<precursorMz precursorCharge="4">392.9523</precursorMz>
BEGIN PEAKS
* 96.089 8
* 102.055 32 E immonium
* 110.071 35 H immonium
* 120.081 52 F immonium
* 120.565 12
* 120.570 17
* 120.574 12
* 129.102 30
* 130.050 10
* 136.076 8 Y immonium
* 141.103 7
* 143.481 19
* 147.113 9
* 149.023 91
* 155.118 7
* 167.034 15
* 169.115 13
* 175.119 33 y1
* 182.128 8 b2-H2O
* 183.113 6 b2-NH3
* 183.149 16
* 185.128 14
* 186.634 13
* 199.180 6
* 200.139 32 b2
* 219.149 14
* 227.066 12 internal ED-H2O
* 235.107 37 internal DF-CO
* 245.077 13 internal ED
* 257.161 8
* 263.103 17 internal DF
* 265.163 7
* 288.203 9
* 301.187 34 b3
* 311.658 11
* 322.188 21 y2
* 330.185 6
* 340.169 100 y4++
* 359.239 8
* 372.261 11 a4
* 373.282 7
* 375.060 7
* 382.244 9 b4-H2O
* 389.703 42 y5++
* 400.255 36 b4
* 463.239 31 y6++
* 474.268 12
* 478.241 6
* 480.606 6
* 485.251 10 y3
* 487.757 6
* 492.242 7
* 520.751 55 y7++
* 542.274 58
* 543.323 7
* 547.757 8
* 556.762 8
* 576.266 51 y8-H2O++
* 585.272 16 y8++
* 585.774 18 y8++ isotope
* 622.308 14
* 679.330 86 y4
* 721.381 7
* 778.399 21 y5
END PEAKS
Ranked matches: {"KATVEDFVH[+57.0215]YFR": "fair, 70%"}

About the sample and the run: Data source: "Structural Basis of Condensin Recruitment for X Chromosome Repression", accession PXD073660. Taxonomy: Caenorhabditis elegans. Sample conditions: treatment: BS3 cross-linking; dose: 0.5 mM BS3; extract: in-gel trypsin digest of cross-linked bands. The digest was prepared with trypsin. The measurements were made on Orbitrap Ascend.